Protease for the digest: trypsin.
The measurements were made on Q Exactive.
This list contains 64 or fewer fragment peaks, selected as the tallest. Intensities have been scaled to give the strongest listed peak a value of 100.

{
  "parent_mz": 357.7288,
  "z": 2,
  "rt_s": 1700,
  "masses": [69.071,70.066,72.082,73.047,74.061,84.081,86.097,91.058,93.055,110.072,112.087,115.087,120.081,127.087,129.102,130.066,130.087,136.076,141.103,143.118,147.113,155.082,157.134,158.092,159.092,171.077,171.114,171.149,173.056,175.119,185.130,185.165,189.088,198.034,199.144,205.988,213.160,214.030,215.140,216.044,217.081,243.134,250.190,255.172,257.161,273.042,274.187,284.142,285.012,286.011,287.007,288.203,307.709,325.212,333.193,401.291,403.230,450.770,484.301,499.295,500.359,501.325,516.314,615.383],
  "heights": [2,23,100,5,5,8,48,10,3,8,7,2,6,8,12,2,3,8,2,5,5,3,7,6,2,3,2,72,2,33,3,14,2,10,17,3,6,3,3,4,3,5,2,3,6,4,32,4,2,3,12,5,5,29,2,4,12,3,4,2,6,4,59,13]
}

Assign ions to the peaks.
- imm V, 72.082
- imm K-17, 84.081
- imm L/I, 86.097
- y1-18, 129.102
- y1-17, 130.087
- int. IG-28, 143.118
- y1, 147.113
- int. IG, 171.114
- a2, 171.149
- int. VI-28, 185.165
- b2, 199.144
- int. VI, 213.160
- y3-18, 257.161
- y5, 403.230
- y6, 516.314
- y7, 615.383

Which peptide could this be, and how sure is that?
{"VVIGAGAK": "95%"}

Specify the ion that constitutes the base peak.
That peak, m/z 72.082, is imm V: the immonium ion of valine.

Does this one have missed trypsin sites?
It has none.

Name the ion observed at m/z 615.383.
The m/z 615.383 peak is y7, meaning the last 7 residues (VIGAGAK), charge 1+.

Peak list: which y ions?
y1, y5, y6 and y7.